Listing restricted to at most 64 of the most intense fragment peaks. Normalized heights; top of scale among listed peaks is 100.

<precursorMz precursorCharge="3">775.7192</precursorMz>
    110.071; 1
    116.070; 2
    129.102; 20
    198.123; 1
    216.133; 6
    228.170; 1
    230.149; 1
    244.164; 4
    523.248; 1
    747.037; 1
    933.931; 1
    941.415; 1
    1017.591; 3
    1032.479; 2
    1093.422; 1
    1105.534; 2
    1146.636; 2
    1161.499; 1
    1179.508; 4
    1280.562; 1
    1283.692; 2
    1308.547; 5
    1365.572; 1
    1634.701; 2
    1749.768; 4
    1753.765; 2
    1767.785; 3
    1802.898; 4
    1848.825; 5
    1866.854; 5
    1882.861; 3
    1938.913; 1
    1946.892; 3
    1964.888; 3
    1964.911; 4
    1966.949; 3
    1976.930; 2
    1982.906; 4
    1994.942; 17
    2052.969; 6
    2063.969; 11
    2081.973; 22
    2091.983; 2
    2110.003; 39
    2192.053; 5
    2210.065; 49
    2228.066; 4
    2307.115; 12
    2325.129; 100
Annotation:
116.070 → y_1
244.164 → y_2
1017.591 → y_10
1146.636 → y_11
1283.692 → y_12
1802.898 → y_17
2052.969 → y_19
2110.003 → y_20
216.133 → b_2
523.248 → b_5
1179.508 → b_11
1308.547 → b_12
1365.572 → b_13
1753.765 → b_17
1982.906 → b_19
2081.973 → b_20
2210.065 → b_21
1105.534 → b_21++
2091.983 → y_20-H2O
198.123 → b_2-H2O
1161.499 → b_11-H2O
1634.701 → b_16-H2O
1964.911 → b_19-H2O
2063.969 → b_20-H2O
1032.479 → b_20-H2O++
2192.053 → b_21-H2O
2325.129 → prec
228.170 → internal-VK
230.149 → internal-TK
110.071 → Imm-H
Peptide candidates:
#1 SKGSYSCEVTHEGSTVTKTVKP, very strong
Precursor mass error: +1.7 ppm | Bond coverage: 11 of 21 | Neutral mass: 2324.136 Da

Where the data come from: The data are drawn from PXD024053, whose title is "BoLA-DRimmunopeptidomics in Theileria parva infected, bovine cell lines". Species of origin: Bos taurus. A protease was not used on the sample before the peptides were measured.